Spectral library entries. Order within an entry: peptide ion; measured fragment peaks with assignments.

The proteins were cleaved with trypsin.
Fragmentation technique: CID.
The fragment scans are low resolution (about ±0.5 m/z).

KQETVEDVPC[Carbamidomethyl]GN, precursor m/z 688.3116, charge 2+
257.89	26	?
349.91	32	y3
357.00	25	?
389.02	25	?
429.06	40	y4-H2O
429.95	88	y4-NH3
446.98	999	y4
448.04	294	y4 isotope
448.97	100	?
502.70	23	?
546.04	96	y5
546.89	28	y5 isotope
559.06	109	?
560.00	38	?
580.98	26	?
586.13	146	b5
587.17	97	?
588.44	23	?
590.99	26	?
592.26	23	?
601.55	28	?
613.15	42	?
614.65	23	?
622.14	62	?
626.12	52	?
628.30	61	?
640.33	34	?
640.98	33	?
649.05	35	?
653.18	33	?
656.52	23	?
658.18	42	?
660.98	45	?
661.88	30	?
665.06	44	?
667.49	40	?
668.33	66	?
669.45	67	?
670.23	80	?
671.14	171	?
672.02	39	?
673.20	38	?
674.13	71	?
677.34	24	?
679.54	115	?
680.51	118	?
703.64	41	?
709.39	44	?
715.18	61	b6
716.14	44	?
717.01	45	?
787.09	32	?
790.01	98	y7
791.18	46	y7 isotope
818.99	63	?
830.03	73	?
831.19	37	?
850.55	25	?
911.04	27	?
929.19	974	b8
930.12	645	b8 isotope
931.13	152	?
947.23	31	?
990.16	26	y9
How sure: firm